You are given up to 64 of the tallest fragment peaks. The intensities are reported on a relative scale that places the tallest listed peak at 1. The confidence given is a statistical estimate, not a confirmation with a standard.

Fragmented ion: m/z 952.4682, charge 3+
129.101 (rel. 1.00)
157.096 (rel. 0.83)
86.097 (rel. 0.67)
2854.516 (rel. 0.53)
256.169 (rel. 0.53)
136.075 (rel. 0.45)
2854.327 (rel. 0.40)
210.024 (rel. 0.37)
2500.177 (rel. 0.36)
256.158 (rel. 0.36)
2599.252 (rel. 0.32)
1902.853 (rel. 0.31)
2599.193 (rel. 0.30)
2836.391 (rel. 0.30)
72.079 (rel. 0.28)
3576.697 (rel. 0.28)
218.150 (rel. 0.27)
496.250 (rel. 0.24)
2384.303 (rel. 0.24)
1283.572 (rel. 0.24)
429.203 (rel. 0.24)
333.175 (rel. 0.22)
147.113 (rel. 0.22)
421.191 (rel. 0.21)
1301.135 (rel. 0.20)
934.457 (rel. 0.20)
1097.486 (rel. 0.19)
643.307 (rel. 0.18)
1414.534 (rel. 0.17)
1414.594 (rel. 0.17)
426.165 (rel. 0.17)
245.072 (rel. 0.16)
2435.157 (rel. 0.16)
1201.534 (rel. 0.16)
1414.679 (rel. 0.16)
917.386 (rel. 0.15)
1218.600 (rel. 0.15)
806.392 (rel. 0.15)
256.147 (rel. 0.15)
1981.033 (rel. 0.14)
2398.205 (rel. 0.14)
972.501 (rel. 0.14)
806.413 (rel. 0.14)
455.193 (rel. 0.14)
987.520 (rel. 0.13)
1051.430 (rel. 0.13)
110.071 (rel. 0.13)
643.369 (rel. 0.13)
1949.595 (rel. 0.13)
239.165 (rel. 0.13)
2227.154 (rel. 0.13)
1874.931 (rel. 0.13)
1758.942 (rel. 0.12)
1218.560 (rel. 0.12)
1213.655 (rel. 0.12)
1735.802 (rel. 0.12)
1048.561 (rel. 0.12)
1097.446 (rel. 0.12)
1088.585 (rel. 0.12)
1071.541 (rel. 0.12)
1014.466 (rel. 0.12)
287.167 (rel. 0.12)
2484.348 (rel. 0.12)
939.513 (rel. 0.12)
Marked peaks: 147.113 -> y1+ +K; 218.150 -> y2+ +A; 333.175 -> y3+ +D; 496.250 -> y4+ +Y; 643.307 -> y5+ +F; 1097.486 -> y8+ +YQY; 1283.572 -> y10+ +DA; 1414.594 -> y11+ +M; 157.096 -> b1+ +(+43.01)-L; 256.169 -> b2+ +V; 1071.541 -> b10+; 917.386 -> y7-NH3+; 129.101 -> a1+; 426.165 -> internal-FYD; 455.193 -> internal-YQY; 72.079 -> imm. V; 86.097 -> imm. L/I; 136.075 -> imm. Y
What it could be:
1. (+43.01)-LVVDGFRSPGKELMDAYQYFYDAK, 40%
Precursor neutral mass: 2854.383 Da

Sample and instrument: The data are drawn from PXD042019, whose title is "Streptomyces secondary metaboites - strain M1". Material from Streptomyces globisporus was analysed. Sample details: strain: M1 (rhizosphere isolate); material: mycelium (intracellular proteins); time: 3 days; extract: tryptic/Lys-C peptides of TCA-precipitated protein. The protein sample was treated with trypsin for digestion. Analysis was carried out on TripleTOF 5600.